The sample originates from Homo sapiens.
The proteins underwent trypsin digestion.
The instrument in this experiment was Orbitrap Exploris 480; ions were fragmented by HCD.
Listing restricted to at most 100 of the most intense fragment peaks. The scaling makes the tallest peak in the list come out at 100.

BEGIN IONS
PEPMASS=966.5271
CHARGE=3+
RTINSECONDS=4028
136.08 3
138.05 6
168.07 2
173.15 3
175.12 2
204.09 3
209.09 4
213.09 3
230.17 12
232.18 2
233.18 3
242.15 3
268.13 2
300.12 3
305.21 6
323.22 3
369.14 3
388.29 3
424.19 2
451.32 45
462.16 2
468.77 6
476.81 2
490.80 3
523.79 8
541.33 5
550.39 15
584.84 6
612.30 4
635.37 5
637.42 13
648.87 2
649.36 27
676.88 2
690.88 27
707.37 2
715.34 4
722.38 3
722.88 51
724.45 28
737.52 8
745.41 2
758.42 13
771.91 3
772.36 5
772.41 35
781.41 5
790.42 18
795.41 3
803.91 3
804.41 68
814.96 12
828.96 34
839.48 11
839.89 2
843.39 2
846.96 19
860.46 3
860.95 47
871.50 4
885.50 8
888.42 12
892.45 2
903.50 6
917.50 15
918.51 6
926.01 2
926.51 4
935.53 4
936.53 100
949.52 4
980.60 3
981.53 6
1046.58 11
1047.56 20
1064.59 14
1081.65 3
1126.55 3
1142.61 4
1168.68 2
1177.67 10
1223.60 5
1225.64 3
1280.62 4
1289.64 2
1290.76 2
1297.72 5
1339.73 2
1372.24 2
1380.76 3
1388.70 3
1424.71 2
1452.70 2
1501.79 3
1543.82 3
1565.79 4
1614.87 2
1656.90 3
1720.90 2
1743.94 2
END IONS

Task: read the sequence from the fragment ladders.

The precursor ion (m/z 966.5271, charge 3+) has a neutral mass of 2896.559 Da.

y series, read from the C-terminus, beginning at water plus a proton (19.018):
y1 451.32: +432.30 = K(+304.21)
y2 550.39: +99.07 = V
y3 637.42: +87.03 = S
y4 724.45: +87.03 = S
y5 839.48: +115.03 = D
y6 936.53: +97.05 = P
y7 1064.59: +128.06 = Q
y8 1177.67: +113.08 = L/I
y9 1290.76: +113.09 = L/I
Whole peptide (MH+) minus the last y ion: 1606.81 = a gap (residues unknown)

b ladder as read from the N-terminus, with a proton (1.007) as the base:
b1 737.52: +736.51 = K(+304.21) with the terminal +304.21
b(n) 980.60: +243.08 = tentatively D + Q, or E + N, order unknown
b(n) 1081.65: +101.05 = T
b(n) 1168.68: +87.03 = S
b(n) 1297.72: +129.04 = E
b(n) 1720.90: +423.18 = a gap (residues unknown)

b 1297.72 plus y 1290.76 differs from the neutral mass plus two protons by 310.09 = tentatively M(+15.99) + Y, order unknown

Combined: [TMTpro]-K[TMTpro]<243.08>TSE<310.09>LLQPDSSVK[TMTpro]. These steps give only the mass of each gap. I and L are not distinguished.

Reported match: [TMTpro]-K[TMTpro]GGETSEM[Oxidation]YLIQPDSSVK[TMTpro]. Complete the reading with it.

GGE weighs 243.086, for the gap of 243.08.
M[Oxidation]Y weighs 310.099, for the gap of 310.09.
Whole peptide: calculated 2896.567 Da, measured 2896.559.

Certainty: 99%
Fragment annotation:
ion	m/z
y1	451.32
y2	550.39
y3	637.42
y4	724.45
y5	839.48
y6	936.53
y6^2	468.77
y7	1064.59
y8	1177.67
y9	1290.76
b1	737.52
b4	980.60
b4^2	490.80
b5	1081.65
b5^2	541.33
b6	1168.68
b6^2	584.84
b7	1297.72
b7^2	649.36
b8^2	722.88
b9^2	804.41
b10	1720.90
b10^2	860.95
b11^2	917.50
b12^2	981.53
y6-18	918.51
y7-18	1046.58
y7-17	1047.56
y7-18^2	523.79
b8-64	1380.76
b9-64	1543.82
b9-18^2	795.41
b10-64	1656.90
int PD	213.09
int IQ	242.15
int PDS	300.12
int M[Oxidation]YL	424.19
Imm-Y	136.08
cleaved tag	305.21